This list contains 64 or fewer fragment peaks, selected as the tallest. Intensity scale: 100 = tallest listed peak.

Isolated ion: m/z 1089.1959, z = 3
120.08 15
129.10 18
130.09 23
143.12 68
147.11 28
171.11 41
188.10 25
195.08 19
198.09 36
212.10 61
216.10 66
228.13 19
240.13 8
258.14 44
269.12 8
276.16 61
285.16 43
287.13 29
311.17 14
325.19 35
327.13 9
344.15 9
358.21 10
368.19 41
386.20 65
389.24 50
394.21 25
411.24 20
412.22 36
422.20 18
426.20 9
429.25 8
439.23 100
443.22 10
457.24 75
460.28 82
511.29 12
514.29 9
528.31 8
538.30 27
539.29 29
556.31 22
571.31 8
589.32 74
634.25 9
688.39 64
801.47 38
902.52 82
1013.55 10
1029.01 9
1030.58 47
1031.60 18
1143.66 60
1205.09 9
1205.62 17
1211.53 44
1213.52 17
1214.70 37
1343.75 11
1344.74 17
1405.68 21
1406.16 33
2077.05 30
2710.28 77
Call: GLNTAVGDEGGFAPNLGSNEEALQTIVEAIEK and a sodium ion in place of a proton (+21.982 Da), position not fixed by the fragments
Probability: 90%
Other candidates: nothing close
Protein match: Enolase (eno, P37869)
Location: 197-228
Observed mass: 3264.566 Da
Labelled peaks: y1 +K (147.11); y2 +E (276.16); y3 +I (389.24); y4 +A (460.28); y5 +E (589.32); y6 +V (688.39); y7 +I (801.47); y8 +T (902.52); y9 +Q (1030.58); y10 +L (1143.66); y11 +A (1214.70); y12 +E (1343.75); y19 (2077.05); y23²⁺ (1205.09); y26 +GDE (2710.28); b2 +GL (171.11); b3 +N (285.16); b4 +T (386.20); b5 +A (457.24); b6 +V (556.31); y1-H2O (129.10); y1-NH3 (130.09); y2-H2O (258.14); y5-H2O (571.31); y9-NH3 (1013.55); b4-H2O (368.19); b5-H2O (439.23); b6-H2O (538.30); b6-NH3 (539.29); a2 (143.12); a4 (358.21); a5 (429.25); NT-CO internal (188.10); NT-H2O internal (198.09); PN internal (212.10); NT internal (216.10); LN internal (228.13); NTA-H2O internal (269.12); NTA internal (287.13); PNL internal (325.19); EAIE internal (443.22); imm(F) (120.08)

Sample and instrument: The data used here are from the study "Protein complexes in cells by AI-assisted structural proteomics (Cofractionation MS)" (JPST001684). The sample is from Bacillus subtilis subsp. subtilis str. 168. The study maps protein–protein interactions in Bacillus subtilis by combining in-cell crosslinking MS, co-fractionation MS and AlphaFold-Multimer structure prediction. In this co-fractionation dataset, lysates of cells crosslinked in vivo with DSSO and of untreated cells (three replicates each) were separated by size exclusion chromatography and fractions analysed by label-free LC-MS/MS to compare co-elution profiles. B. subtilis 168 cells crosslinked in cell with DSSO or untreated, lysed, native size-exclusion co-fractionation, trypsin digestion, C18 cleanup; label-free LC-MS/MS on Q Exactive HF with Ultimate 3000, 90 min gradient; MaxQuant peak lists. Peptides were generated by digestion with trypsin.